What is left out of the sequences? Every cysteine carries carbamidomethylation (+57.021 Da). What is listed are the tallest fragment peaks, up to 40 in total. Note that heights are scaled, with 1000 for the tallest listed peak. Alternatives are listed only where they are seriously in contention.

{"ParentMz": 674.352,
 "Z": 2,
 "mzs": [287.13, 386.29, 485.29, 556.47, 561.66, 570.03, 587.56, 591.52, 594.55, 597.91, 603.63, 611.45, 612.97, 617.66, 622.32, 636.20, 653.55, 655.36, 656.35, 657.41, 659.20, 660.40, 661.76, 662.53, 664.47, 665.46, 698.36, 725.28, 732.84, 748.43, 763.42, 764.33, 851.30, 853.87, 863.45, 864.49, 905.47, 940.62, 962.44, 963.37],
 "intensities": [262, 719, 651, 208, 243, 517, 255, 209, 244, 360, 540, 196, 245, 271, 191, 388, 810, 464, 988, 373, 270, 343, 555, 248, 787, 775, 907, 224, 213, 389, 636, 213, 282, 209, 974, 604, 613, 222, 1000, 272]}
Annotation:
y6+: 748.43
y7+: 863.45
y8+: 962.44
b2+: 287.13
b3+: 386.29
b4+: 485.29
y7+ iso1: 864.49
y8+ iso1: 963.37
Proposed sequence: [Acetyl]-MLVVDPYNNLK
Confidence: very high
Mods: acetylation on the N-terminus | Theoretical neutral mass: 1346.6904 Da | Observed mass: 1346.689 Da

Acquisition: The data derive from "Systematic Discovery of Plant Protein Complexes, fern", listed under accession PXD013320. Sample origin: Ceratopteris richardii. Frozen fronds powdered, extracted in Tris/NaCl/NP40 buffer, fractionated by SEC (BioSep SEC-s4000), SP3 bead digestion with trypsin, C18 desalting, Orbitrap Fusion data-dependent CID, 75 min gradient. Experimental condition: run type: fraction series; material: frond extract; extract: native extract, size exclusion chromatography. Digestion: trypsin. The peptides were measured on Orbitrap Fusion. Low-resolution MS/MS; allow 0.5 m/z on fragment masses.